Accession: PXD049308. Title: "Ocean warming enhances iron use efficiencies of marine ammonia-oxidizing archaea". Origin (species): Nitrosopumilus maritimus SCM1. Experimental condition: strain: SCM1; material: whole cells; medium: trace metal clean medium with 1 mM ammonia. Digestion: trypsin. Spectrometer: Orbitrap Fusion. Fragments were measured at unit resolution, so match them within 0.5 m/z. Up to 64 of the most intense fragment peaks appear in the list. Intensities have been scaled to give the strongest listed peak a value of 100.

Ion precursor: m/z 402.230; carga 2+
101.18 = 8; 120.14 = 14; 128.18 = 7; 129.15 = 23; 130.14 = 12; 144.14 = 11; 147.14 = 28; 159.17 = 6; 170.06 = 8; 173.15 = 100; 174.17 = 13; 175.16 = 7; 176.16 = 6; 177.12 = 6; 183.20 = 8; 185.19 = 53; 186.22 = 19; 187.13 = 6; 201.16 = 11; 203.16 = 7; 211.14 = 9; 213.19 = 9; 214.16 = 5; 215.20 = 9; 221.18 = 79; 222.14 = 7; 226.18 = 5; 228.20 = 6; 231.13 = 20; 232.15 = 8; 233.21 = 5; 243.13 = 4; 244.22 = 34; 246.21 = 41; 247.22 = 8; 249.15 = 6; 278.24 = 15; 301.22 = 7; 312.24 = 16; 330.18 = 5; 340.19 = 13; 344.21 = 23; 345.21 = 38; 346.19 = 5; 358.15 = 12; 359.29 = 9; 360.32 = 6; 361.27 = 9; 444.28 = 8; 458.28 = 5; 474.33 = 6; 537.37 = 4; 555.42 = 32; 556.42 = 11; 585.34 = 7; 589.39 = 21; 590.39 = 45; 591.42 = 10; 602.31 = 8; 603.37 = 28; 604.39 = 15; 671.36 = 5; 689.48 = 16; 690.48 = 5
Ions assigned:
y1 +K: 147.14
y2 +V: 246.21
y3 +D: 361.27
y4 +I: 474.33
y5 +E: 603.37
b2 +SI: 201.16
b3 +E: 330.18
y1-H2O: 129.15
y2-H2O: 228.20
y3-NH3: 344.21
y5-H2O: 585.34
b2-H2O: 183.20
b3-H2O: 312.24
a2: 173.15
Sequence: SIEIDVK, 99%
Modifications: none; Chemical formula: C35H62N8O13; Monoisotopic mass: 802.4436 Da; Share of listed intensity explained: 31%; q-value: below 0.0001; Neutral mass: 802.445 Da